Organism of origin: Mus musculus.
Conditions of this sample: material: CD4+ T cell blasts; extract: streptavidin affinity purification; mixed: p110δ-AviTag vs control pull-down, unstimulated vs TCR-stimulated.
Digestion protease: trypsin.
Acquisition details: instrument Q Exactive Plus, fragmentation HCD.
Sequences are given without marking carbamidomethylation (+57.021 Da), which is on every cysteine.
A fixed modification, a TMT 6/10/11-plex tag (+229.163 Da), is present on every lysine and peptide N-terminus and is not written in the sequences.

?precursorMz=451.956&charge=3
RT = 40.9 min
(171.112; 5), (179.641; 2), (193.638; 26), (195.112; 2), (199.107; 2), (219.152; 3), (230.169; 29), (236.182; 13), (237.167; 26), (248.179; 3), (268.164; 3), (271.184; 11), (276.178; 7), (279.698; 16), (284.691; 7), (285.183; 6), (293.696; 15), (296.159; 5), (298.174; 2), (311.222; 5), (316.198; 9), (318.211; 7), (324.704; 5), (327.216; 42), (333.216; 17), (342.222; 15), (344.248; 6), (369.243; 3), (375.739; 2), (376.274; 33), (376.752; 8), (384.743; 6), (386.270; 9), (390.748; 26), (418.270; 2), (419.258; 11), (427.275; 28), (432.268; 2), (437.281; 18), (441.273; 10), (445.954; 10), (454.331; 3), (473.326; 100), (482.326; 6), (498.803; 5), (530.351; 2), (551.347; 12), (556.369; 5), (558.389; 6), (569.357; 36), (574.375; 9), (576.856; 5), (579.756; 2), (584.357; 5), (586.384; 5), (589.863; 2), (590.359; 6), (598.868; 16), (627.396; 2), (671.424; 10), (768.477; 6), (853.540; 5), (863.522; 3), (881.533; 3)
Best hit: RISPPTPK
Assignment confidence: 0.99
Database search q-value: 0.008 | From protein: Phosphatidylinositol 3-kinase regulatory subunit alpha (Pik3r1, P26450) | Order taken from the database: I2-S3
Assignments:
(171.112; 5) (int PT-CO), (179.641; 2) (?), (193.638; 26) (b1++), (195.112; 2) (int PP), (199.107; 2) (int PT), (219.152; 3) (?), (230.169; 29) (intact tag), (236.182; 13) (?), (237.167; 26) (y2++), (248.179; 3) (?), (268.164; 3) (?), (271.184; 11) (?), (276.178; 7) (?), (279.698; 16) (?), (284.691; 7) (b3-H2O++), (285.183; 6) (b3-NH3++), (293.696; 15) (b3++), (296.159; 5) (int PPT), (298.174; 2) (int ISP), (311.222; 5) (?), (316.198; 9) (?), (318.211; 7) (?), (324.704; 5) (?), (327.216; 42) (?), (333.216; 17) (b4-H2O++), (342.222; 15) (b4++), (344.248; 6) (?), (369.243; 3) (?), (375.739; 2) (y5-H2O++), (376.274; 33) (y1), (376.752; 8) (?), (384.743; 6) (y5++), (386.270; 9) (b1), (390.748; 26) (b5++), (418.270; 2) (?), (419.258; 11) (y6-H2O++), (427.275; 28) (?), (432.268; 2) (b6-H2O++), (437.281; 18) (?), (441.273; 10) (b6++), (445.954; 10) (precursor-H2O+++), (454.331; 3) (?), (473.326; 100) (y2), (482.326; 6) (b2-NH3), (498.803; 5) (?), (530.351; 2) (?), (551.347; 12) (?), (556.369; 5) (?), (558.389; 6) (a3), (569.357; 36) (b3-NH3), (574.375; 9) (y3), (576.856; 5) (?), (579.756; 2) (?), (584.357; 5) (?), (586.384; 5) (b3), (589.863; 2) (?), (590.359; 6) (?), (598.868; 16) (?), (627.396; 2) (?), (671.424; 10) (y4), (768.477; 6) (y5), (853.540; 5) (a6), (863.522; 3) (b6-H2O), (881.533; 3) (b6)